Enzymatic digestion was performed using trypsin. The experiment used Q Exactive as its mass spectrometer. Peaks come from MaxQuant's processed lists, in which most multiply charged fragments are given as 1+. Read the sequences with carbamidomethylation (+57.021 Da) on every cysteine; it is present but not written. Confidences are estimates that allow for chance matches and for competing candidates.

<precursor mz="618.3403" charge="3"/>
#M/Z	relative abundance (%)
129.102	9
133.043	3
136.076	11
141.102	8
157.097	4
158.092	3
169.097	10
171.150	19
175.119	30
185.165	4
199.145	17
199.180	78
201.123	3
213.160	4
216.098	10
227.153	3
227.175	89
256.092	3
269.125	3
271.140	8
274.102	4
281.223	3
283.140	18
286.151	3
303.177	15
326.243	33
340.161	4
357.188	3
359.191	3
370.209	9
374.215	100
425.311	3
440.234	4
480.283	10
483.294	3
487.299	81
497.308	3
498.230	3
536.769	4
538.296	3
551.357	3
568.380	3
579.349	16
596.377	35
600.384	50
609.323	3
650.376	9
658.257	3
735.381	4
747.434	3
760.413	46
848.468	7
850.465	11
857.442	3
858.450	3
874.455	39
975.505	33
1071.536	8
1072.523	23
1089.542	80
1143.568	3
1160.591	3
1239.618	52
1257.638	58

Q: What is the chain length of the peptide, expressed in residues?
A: The peptide is 17 residues long.

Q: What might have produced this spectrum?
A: {"ILVVGNPANTNCLIAQR": 0.99}

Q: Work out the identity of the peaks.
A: 129.10 int VG-CO; 133.04 C(cam) immonium; 141.10 int PA-CO; 157.10 int VG; 158.09 y1-NH3; 169.10 int PA; 171.15 int VV-CO; 175.12 y1; 185.17 int LV-CO; 199.15 int VV; 199.18 a2; 213.16 int LV; 216.10 int NT; 227.18 b2; 269.13 int GNP; 271.14 int VGN; 283.14 int NPA; 286.15 y2-NH3; 303.18 y2; 326.24 b3; 340.16 int GNPA; 357.19 y3-NH3; 370.21 int VVGN; 374.22 y3; 425.31 b4; 487.30 y4; 498.23 int PANTN; 536.77 y9-NH3(2+); 568.38 a6; 579.35 b6-NH3; 596.38 b6; 600.38 y5; 658.26 int PANTNC; 747.43 b8-NH3; 760.41 y6; 874.46 y7; 975.51 y8; 1071.54 y9-H2O; 1072.52 y9-NH3; 1089.54 y9; 1143.57 y10-NH3; 1160.59 y10; 1239.62 y11-H2O; 1257.64 y11